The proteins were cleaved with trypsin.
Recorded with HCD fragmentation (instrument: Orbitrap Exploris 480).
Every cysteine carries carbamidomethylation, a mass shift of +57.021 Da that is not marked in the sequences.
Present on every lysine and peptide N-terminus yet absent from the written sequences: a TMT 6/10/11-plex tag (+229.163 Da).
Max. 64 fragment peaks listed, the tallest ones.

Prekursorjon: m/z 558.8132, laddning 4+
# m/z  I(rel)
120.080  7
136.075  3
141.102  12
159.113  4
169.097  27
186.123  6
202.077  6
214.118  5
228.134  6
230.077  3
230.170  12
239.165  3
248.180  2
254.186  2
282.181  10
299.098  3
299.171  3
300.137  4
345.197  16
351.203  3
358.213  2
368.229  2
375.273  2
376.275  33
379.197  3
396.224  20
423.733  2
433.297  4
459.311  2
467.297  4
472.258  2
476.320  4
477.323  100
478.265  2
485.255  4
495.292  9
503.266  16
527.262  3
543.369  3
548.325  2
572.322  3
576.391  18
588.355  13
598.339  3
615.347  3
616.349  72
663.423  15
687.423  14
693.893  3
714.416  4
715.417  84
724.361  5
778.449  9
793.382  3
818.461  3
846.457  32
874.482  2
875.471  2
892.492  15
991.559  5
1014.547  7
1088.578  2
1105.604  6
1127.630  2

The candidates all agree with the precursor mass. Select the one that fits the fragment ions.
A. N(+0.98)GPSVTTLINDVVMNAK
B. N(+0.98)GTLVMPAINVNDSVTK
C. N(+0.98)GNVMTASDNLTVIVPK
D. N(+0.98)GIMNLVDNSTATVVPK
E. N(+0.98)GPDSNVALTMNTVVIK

The answer is N(+0.98)GTLVMPAINVNDSVTK, option B. Number of matched b and y ions: 2 for A, 17 for B, 2 for C, 2 for D and 2 for E.

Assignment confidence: 0.99
Fragment matches: internal-PA-CO at 141.10, internal-PA at 169.10, internal-NV-CO at 186.12, internal-NV at 214.12, internal-IN at 228.13, internal-ND at 230.08, intact tag at 230.17, y2^2+ at 239.17, internal-PAI at 282.18, internal-AIN at 299.17, internal-MPA at 300.14, b1 at 345.20, y1 at 376.28, internal-PAIN at 396.22, y2-H2O at 459.31, y2 at 477.32, b3-H2O at 485.26, internal-PAINV at 495.29, b3 at 503.27, y3 at 576.39, a4 at 588.36, b4-H2O at 598.34, b4 at 616.35, y4 at 663.42, a5 at 687.42, y11^2+ at 693.89, b5 at 715.42, y5 at 778.45, a6 at 818.46, b6 at 846.46, y6-H2O at 874.48, y6-NH3 at 875.47, y6 at 892.49, y7 at 991.56, b8 at 1014.55, y8-NH3 at 1088.58, y8 at 1105.60, b9 at 1127.63